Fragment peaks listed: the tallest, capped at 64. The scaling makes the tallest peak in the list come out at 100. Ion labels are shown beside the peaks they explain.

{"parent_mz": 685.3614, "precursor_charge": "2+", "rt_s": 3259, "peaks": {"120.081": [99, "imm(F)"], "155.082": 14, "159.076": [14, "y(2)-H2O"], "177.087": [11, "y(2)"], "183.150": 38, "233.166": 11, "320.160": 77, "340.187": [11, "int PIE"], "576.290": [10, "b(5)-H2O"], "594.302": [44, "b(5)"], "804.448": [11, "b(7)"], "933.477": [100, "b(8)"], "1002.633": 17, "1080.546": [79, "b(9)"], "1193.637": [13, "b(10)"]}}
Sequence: ERPPNPIEFLAS
ID confidence: 0.90
Chemical formula: C62H96N16O19; Precursor error: +3.3 ppm; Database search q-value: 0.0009; Order not fixed by the main ion series: E1-N5, P6-I7, A11-S12

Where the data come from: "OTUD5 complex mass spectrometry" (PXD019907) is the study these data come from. The sample originates from Homo sapiens. The proteins underwent trypsin digestion. Recorded with HCD fragmentation (instrument: Q Exactive HF).